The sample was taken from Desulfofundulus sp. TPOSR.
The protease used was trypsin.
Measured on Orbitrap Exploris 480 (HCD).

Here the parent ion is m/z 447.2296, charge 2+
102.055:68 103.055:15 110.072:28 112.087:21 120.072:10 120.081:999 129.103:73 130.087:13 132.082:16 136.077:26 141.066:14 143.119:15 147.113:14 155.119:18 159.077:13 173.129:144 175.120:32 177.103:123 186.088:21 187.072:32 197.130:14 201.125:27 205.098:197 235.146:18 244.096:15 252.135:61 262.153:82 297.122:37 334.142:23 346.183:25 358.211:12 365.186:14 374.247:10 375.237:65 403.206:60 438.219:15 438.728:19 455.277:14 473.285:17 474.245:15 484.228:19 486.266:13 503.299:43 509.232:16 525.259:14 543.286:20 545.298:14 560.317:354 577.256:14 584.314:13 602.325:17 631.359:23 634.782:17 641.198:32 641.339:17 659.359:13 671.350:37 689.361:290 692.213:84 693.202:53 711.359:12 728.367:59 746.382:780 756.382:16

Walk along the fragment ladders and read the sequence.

The precursor appears at m/z 447.2296 with charge 2+; its neutral mass is 892.445 Da.

Stepping through the y ions from the C-terminus, beginning from water plus a proton (19.018):
y2 262.153: +243.135 = maybe D + K, or R + S; order not shown
y3 375.237: +113.084 = L/I
y4 503.299: +128.062 = Q
y5 560.317: +57.018 = G
y6 689.361: +129.044 = E
y7 746.382: +57.021 = G
Last y ion to MH+: 147.07 = F

Reading the b ions from the N-terminus, with a proton (1.007) as the start:
b2 205.098: +204.091 = maybe F + G; order not shown
b3 334.142: +129.044 = E

From these steps alone: FGEGQL[243.135]. L stands for leucine or isoleucine, which have the same mass.

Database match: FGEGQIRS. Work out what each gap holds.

Gap 243.135 -> RS (243.133)
Its calculated mass is 892.440 Da, and the precursor gives 892.445.

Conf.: 99%
Peak identities:
262.15: y2 +RS
375.24: y3 +I
503.30: y4 +Q
560.32: y5 +G
689.36: y6 +E
746.38: y7 +G
205.10: b2 +FG
334.14: b3 +E
358.21: y3-NH3
486.27: y4-NH3
543.29: y5-NH3
671.35: y6-H2O
728.37: y7-H2O
365.19: y7-NH3++
177.10: a2
159.08: internal GE-CO
186.09: internal GQ
187.07: internal GE
244.10: internal GEG
455.28: internal GQIR
102.06: imm E
112.09: imm R-NH3
120.08: imm F